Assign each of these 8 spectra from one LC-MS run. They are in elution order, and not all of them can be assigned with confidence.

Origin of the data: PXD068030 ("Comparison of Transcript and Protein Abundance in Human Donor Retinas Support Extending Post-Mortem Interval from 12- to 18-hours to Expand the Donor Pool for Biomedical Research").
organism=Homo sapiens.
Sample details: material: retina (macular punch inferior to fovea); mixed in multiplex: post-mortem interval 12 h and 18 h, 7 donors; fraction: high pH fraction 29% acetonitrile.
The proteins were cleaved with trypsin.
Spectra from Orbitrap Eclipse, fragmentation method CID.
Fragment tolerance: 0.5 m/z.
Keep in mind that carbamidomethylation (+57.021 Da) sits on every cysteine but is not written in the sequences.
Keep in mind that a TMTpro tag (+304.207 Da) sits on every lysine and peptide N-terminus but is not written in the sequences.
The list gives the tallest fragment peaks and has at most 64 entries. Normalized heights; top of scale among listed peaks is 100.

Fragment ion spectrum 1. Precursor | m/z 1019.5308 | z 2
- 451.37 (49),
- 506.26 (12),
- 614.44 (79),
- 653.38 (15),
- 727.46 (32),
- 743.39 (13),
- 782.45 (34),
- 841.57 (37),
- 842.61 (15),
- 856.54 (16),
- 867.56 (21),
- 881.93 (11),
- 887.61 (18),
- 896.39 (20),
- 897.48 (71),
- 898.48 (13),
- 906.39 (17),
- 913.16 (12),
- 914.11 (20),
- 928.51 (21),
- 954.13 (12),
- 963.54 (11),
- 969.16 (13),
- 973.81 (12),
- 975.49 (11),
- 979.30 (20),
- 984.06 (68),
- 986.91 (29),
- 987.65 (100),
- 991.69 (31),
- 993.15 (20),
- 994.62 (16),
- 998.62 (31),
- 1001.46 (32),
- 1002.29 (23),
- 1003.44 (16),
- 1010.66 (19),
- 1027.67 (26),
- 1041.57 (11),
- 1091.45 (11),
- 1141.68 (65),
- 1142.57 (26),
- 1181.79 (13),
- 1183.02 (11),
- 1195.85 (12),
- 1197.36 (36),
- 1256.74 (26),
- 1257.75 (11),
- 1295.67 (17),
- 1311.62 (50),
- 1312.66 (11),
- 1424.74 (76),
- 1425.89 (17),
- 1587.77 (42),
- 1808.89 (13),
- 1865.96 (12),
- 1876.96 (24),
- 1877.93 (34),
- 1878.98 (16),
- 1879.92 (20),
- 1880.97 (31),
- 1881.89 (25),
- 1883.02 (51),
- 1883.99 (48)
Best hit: GGSFEN(deam)NWNIYK
Confidence in the match: 80%
Other candidates: GGSFENN(deam)WNIYK - 15%
Fragment annotation, assuming the first: 614.44 is y2+, 1424.74 is b10+, 897.48 is b6+, 1141.68 is y6+, 1311.62 is b9+, 451.37 is y1+, 1587.77 is b11+, 841.57 is y4+, 782.45 is b5+, 727.46 is y3+, 1142.57 is y6+ isotope, 1027.67 is y5+, 1256.74 is y7+, 1425.89 is b10+ isotope, 842.61 is y4+ isotope, 653.38 is b4+, 898.48 is b6+ isotope, 506.26 is b3+, 1312.66 is b9+ isotope, 1257.75 is y7+ isotope

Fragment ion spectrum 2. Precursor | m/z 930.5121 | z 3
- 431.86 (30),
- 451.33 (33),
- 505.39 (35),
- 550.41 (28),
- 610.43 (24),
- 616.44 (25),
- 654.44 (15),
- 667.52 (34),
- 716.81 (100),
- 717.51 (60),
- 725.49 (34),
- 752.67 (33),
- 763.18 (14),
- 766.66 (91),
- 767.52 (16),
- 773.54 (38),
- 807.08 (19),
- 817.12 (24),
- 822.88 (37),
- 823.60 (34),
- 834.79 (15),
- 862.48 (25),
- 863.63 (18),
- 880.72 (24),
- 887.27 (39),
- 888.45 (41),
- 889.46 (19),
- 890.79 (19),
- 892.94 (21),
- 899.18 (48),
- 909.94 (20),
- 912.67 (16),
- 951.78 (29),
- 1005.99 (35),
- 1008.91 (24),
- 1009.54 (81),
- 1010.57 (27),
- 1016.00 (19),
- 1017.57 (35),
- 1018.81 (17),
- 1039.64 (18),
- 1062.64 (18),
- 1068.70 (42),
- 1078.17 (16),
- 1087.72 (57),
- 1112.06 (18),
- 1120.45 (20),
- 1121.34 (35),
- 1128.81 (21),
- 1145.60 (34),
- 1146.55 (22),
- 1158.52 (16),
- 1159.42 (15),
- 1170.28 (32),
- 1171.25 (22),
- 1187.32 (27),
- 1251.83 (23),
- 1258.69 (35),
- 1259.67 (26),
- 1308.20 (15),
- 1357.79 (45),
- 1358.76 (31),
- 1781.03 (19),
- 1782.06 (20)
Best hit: SVYAHFPINVVIQEN(deam)GSLVEIR
Confidence in the match: 80%
Fragment annotation: 716.81 is b10++, 766.66 is b11++, 1009.54 is b6+, 1357.79 is y12+, 1068.70 is y19++, 888.45 is y8+, 887.27 is b13++, 773.54 is y7+, 822.88 is b12++, 505.39 is b6++, 1017.57 is y9+, 1258.69 is y11+, 1145.60 is y10+, 667.52 is b9++, 725.49 is b4+, 1358.76 is y12+ isotope, 431.86 is b5++, 951.78 is b14++, 1187.32 is b19++, 1010.57 is b6+ isotope, 1259.67 is y11+ isotope, 862.48 is b5+, 610.43 is b8++, 1008.91 is b15++, 1251.83 is b20++, 1146.55 is y10+ isotope, 1128.81 is b18-H2O++, 1782.06 is y16+ isotope, 1781.03 is y16+, 889.46 is y8+ isotope, 1308.20 is b21++, 654.44 is b3+

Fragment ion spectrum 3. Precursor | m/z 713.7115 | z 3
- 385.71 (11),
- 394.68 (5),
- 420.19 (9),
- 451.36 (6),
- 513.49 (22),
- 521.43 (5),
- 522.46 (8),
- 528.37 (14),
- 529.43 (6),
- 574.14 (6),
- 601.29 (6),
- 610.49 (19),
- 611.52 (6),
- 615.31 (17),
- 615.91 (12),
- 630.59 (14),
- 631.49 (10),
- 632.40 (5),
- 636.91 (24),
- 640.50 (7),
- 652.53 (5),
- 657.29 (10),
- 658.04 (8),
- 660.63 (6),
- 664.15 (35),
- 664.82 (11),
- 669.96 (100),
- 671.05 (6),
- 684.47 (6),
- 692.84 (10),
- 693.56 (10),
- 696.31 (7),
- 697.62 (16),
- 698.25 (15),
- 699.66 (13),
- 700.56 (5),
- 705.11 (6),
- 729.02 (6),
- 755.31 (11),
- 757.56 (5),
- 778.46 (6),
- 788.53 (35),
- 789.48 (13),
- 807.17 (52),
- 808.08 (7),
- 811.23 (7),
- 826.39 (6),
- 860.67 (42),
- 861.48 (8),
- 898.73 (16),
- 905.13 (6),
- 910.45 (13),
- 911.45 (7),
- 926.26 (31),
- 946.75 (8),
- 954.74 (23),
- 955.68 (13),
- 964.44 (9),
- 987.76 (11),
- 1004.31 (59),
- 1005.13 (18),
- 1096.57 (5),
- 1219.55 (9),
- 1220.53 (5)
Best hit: VIISAPSADAPM(ox)FVMGVN
Confidence in the match: 85%
Modified residues: oxidation on M12
Error: +2.3 ppm
Share of listed intensity explained: 35%
Cleavage: one end was not made by the enzyme
Fragment annotation: 1004.31 is b17++, 860.67 is b14++, 788.53 is b5+, 664.15 is b11++, 926.26 is b15++, 954.74 is b16++ or b7-H2O+, 615.31 is b10++, 630.59 is b3+, 910.45 is y8+, 789.48 is b5+ isotope, 964.44 is y9-NH3+, 420.19 is y4+, 911.45 is y8+ isotope, 811.23 is b13++, 1096.57 is y10+

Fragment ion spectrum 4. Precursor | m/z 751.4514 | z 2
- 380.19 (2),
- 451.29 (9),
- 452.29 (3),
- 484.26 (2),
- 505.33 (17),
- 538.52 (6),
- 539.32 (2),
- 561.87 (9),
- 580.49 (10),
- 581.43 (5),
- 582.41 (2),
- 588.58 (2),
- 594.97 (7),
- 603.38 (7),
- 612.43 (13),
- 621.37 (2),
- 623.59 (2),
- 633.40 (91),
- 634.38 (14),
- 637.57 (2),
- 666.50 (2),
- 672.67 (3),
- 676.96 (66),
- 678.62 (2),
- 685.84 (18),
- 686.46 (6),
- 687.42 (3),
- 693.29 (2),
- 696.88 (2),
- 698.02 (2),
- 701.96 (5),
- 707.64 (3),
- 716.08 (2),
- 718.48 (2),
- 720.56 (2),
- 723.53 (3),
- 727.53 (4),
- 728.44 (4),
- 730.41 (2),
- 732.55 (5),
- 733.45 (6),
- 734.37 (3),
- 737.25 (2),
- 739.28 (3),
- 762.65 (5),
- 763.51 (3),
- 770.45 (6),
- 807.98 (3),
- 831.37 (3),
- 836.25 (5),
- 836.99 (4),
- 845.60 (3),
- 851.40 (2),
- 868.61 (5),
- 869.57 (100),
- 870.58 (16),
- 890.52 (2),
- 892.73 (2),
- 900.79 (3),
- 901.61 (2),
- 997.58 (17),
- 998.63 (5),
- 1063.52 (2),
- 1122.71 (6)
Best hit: TVPPAVPGVTFL
Confidence in the match: 80%
Fragment annotation: 869.57 is b6+, 633.40 is y6+, 505.33 is b2+, 997.58 is y10+, 870.58 is b6+ isotope, 634.38 is y6+ isotope, 770.45 is b5+, 1122.71 is b9+, 732.55 is y7+, 998.63 is y10+ isotope

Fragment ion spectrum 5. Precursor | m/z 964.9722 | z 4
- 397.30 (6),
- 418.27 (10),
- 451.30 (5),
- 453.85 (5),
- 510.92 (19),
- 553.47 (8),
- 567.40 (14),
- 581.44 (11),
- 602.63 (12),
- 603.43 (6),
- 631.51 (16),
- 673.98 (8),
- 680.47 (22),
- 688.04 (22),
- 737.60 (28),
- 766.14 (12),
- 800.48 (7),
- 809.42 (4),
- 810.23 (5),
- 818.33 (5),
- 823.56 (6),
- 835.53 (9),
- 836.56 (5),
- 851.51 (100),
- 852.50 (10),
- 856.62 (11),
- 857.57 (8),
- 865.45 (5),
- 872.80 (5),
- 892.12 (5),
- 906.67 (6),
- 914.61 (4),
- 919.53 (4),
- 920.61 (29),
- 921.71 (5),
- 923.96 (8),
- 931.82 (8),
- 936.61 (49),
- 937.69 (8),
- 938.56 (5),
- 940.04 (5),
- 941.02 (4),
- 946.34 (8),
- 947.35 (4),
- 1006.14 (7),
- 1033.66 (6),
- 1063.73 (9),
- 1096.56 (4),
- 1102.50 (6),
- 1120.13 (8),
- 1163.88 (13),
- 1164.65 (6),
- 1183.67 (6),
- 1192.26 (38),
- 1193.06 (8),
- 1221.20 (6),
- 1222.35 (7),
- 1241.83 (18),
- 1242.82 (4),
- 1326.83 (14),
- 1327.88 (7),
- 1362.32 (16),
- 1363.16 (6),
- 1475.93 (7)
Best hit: TYSHLNIAGLVGSIDNDFCGTDMTIGTDSALHR isolated at M+1
Confidence in the match: 98%
Modified residues: only the fixed ones
Share of listed intensity explained: 43%
Fragment annotation: 1192.26 is y22++, 737.60 is b11++, 680.47 is y6-H2O+, 688.04 is b10++, 510.92 is b6++, 1241.83 is y23++, 631.51 is b9++, 1362.32 is y26++, 1326.83 is y25++, 567.40 is b7++, 1163.88 is y21++, 766.14 is b12++, 856.62 is y8+, 1063.73 is y19++, 946.34 is y27+++, 923.96 is b15++, 857.57 is y8+ isotope, 1120.13 is y20++, 1475.93 is y28++, 1006.14 is y18++, 906.67 is b5+, 397.30 is b4++, 453.85 is b5++

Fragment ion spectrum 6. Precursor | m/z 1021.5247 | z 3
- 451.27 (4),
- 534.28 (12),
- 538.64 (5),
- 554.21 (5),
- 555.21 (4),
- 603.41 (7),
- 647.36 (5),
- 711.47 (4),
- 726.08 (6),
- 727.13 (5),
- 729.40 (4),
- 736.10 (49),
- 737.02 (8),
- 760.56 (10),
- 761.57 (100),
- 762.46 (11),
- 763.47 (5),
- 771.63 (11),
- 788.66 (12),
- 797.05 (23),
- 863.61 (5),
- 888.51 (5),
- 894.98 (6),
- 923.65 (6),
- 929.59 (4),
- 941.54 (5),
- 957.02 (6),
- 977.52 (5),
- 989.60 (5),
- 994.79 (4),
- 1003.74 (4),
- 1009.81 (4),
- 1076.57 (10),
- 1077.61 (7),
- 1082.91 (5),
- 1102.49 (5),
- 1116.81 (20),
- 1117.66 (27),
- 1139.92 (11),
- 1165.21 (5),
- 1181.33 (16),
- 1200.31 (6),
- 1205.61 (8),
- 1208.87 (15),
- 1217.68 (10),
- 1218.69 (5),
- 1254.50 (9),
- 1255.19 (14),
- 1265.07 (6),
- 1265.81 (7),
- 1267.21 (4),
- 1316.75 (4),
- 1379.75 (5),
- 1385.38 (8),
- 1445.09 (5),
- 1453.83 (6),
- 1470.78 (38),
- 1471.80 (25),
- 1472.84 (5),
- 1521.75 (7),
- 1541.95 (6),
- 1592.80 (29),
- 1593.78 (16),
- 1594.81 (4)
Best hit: VSTGDVNVEMNAAPGVDLTQLLNNMR
Confidence in the match: 99%
Modified residues: only the fixed ones
Error: +0.8 ppm
Share of listed intensity explained: 62%
Cleavage: one end was not made by the enzyme
Fragment annotation: 761.57 is b12++, 736.10 is y13++, 1470.78 is y13+, 1592.80 is b13+, 1471.80 is y13+ isotope, 797.05 is b13++, 1593.78 is b13+ isotope, 1208.87 is b21++, 534.28 is y4+, 771.63 is y14++, 1076.57 is b8+, 1217.68 is y10+, 760.56 is y6+, 1205.61 is b9+, 1521.75 is b12+, 1077.61 is b8+ isotope, 1541.95 is y14+, 923.65 is b16++, 1265.07 is b22++, 888.51 is y7+, 1102.49 is y9+, 989.60 is y8+, 863.61 is b6+, 1218.69 is y10+ isotope, 977.52 is b7+, 647.36 is y5+, 929.59 is y17++, 1316.75 is y11+

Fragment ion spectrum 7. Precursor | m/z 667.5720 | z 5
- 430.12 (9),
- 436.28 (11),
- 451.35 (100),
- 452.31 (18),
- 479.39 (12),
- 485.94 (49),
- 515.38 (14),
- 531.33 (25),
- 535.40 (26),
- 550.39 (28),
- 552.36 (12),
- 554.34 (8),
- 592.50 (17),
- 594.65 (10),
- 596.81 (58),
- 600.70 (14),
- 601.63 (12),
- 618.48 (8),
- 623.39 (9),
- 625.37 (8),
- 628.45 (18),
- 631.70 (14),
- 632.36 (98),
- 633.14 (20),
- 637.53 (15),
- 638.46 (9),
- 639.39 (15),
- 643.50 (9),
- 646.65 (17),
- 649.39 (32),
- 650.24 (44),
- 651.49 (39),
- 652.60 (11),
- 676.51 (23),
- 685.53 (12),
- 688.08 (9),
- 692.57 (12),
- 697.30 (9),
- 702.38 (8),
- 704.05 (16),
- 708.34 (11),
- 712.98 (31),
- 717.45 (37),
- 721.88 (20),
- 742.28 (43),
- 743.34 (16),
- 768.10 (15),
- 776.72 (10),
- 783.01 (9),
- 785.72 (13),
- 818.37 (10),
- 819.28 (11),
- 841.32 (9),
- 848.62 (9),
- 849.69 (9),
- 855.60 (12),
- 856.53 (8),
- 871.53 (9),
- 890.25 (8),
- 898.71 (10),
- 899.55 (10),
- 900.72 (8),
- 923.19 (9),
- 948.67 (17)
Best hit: PLIDQVVQTALSETQDPEEVSVTVK
Confidence in the match: 90%
Modified residues: only the fixed ones
Error: +0.7 ppm
Share of listed intensity explained: 21%
Fragment annotation: 451.35 is y1+, 651.49 is y3+, 550.39 is y2+, 452.31 is y1+ isotope, 628.45 is b3+, 515.38 is b2+, 785.72 is b12++, 652.60 is y3+ isotope, 818.37 is y12++, 871.53 is b5+

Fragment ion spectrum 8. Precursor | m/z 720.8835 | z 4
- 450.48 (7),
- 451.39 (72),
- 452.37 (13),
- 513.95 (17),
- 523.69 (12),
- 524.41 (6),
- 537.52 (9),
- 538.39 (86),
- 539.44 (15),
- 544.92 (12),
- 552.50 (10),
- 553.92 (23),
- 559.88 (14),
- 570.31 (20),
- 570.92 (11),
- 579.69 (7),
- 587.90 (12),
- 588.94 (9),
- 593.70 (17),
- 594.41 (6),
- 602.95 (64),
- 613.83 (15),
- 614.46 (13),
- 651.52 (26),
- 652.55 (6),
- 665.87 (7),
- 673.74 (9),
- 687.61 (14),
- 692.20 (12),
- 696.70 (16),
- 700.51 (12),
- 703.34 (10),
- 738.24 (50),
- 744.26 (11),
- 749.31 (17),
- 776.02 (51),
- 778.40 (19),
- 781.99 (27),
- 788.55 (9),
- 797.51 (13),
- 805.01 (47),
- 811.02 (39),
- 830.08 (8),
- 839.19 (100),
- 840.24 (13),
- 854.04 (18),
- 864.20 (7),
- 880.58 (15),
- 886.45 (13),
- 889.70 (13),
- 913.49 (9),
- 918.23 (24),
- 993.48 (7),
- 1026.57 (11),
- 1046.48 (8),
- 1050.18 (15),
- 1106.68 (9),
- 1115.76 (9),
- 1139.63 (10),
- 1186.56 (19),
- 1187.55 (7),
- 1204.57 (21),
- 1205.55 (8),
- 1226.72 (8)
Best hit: TWT(ph)LCGTPEYLAPEIILSK
Confidence in the match: 65%
Other candidates: T(ph)WTLCGTPEYLAPEIILSK - 30%
Fragment annotation, assuming the first: 839.19 is y12++, 538.39 is y2+, 451.39 is y1+, 602.95 is b7++, 805.01 is b11-H3PO4++, 651.52 is y3+, 918.23 is y14++, 1204.57 is b7+, 1186.56 is b7-H2O+, 854.04 is b11++, 696.70 is prec-H3PO4++++, 880.58 is b12-H2O++ or y13-H2O++, 539.44 is y2+ isotope, 1050.18 is b15-H2O++, 452.37 is y1+ isotope, 889.70 is y13++ or b12++, 797.51 is b10++, 886.45 is b4+, 552.50 is y7++ or b6++, 788.55 is b4-H3PO4+ or b10-H2O++, 1106.68 is b7-H3PO4+ or b16-H2O++, 1115.76 is b16++, 1205.55 is b7+ isotope, 1046.48 is b5+, 993.48 is b14-H2O++, 1187.55 is b7-H2O+ isotope, 652.55 is y3+ isotope